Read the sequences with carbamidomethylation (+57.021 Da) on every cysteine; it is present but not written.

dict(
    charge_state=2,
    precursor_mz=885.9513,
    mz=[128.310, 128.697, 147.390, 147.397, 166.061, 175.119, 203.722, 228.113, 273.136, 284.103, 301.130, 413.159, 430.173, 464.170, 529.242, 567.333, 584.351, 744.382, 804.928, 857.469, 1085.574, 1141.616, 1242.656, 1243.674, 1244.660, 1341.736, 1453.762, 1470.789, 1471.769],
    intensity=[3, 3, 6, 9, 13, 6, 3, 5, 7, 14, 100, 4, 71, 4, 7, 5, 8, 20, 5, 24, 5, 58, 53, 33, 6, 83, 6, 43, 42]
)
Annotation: 175.119 [y1], 584.351 [y5], 744.382 [y6], 857.469 [y7], 1141.616 [y10], 1242.656 [y11], 1341.736 [y12], 1470.789 [y13], 301.130 [b2], 430.173 [b3], 529.242 [b4], 567.333 [y5-NH3], 1453.762 [y13-NH3], 273.136 [a2]
Call: YHEVTGNIICPNVVR (prob. 99%)
Chemical formula: C77H123N23O23S | Calculated mass: 1769.8883 Da | Precursor mass error: -0.1 ppm | Explained intensity: 76% | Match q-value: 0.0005 | Measured neutral mass: 1769.888 Da | Termini: one end was not made by the enzyme | Order not shown by the fragments: Y1-H2, G6-I8, P11-V14

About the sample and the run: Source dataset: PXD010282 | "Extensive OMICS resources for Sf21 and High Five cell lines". Species in the dataset: Spodoptera frugiperda and Trichoplusia ni. The sample: strain: High Five; material: cells; extract: tryptic peptides, high pH reversed-phase prefractionated; method: MaxQuant Andromeda peak list, HCD FTMS. The protease used was trypsin. Fragment m/z values are singly charged equivalents where a charge could be assigned, and as recorded otherwise.